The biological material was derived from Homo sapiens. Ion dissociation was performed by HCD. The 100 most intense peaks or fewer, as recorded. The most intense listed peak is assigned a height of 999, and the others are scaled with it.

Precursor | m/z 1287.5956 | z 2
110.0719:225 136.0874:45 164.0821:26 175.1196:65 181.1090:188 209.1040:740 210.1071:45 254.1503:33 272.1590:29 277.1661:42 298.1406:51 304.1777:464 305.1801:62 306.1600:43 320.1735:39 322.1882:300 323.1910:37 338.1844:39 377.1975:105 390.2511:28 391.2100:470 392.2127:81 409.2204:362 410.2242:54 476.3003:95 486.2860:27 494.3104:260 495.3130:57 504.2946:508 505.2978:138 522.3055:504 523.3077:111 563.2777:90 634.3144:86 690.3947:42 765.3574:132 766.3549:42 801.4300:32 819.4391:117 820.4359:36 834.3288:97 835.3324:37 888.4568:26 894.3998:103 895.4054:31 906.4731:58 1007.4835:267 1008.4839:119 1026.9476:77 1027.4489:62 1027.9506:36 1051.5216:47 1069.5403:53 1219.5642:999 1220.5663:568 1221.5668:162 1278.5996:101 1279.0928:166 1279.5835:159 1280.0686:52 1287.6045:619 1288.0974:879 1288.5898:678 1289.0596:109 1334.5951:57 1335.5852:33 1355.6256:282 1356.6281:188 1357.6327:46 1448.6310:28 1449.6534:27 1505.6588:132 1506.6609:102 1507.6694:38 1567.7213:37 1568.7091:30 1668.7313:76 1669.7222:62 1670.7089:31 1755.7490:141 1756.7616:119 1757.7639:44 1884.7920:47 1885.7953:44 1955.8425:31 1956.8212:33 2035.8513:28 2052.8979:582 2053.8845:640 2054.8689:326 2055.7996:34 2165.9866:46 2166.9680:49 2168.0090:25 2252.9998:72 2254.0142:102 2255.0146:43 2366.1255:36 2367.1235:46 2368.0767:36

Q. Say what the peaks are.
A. y1 +R 175.1196 | y2 +M 306.1600 | y3 +A 377.1975 | y4 +W 563.2777 | y5 +A 634.3144 | y6 +M 765.3574 | y7 +E 894.3998 | y8 +I 1007.4835 | y10 +PD 1219.5642 | y11 +D 1334.5951 | y12 +N 1448.6310 | y13 +G 1505.6588 | y14 +Y 1668.7313 | y15 +S 1755.7490 | y16 +E 1884.7920 | y17 +A 1955.8425 | y18 +P 2052.8979 | y18++ 1026.9476 | y19 +L 2165.9866 | y20 +S 2252.9998 | b2 +HA 209.1040 | b3 +L 322.1882 | b4 +S 409.2204 | b5 +L 522.3055 | b7 +PA 690.3947 | b8 +E 819.4391 | b9 +S 906.4731 | b10 +Y 1069.5403 | b13 +GND 1355.6256 | b15 +PD 1567.7213 | y18-NH3 2035.8513 | b3-H2O 304.1777 | b4-H2O 391.2100 | b5-H2O 504.2946 | b8-H2O 801.4300 | b9-H2O 888.4568 | b10-H2O 1051.5216 | a2 181.1090 | a5 494.3104 | precursor-H2O++ 1278.5996 | precursor++ 1287.6045 | ALS-H2O internal 254.1503 | ALS internal 272.1590 | PAE internal 298.1406 | immonium H 110.0719 | b2 iso1 210.1071 | b3-H2O iso1 305.1801 | b3 iso1 323.1910 | b4-H2O iso1 392.2127 | b4 iso1 410.2242 | a5 iso1 495.3130 | b5-H2O iso1 505.2978 | b5 iso1 523.3077 | y6 iso1 766.3549 | b8 iso1 820.4359 | y7 iso1 895.4054 | y8 iso1 1008.4839 | y18++ iso1 1027.4489 | y18++ iso2 1027.9506 | y10 iso1 1220.5663 | y10 iso2 1221.5668 | precursor-H2O++ iso1 1279.0928 | precursor-H2O++ iso2 1279.5835 | precursor++ iso1 1288.0974 | precursor++ iso2 1288.5898 | b13 iso1 1356.6281 | b13 iso2 1357.6327 | y13 iso1 1506.6609 | y13 iso2 1507.6694 | y14 iso1 1669.7222 | y15 iso1 1756.7616 | y15 iso2 1757.7639 | y16 iso1 1885.7953 | y18 iso1 2053.8845 | y20 iso1 2254.0142 | y20 iso2 2255.0146

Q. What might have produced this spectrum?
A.
1. HALSLPAESYGNDPDIEMAWAMR | 0.99

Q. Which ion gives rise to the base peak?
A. Ion y10 is the peak at m/z 1219.5642: the last 10 residues (PDIEMAWAMR), charge 1+.

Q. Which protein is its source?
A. Protein PBDC1 (PBDC1, Q9BVG4), residues 20 to 42.

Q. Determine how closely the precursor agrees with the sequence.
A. +3.4 ppm, based on a calculated m/z of 1287.5912.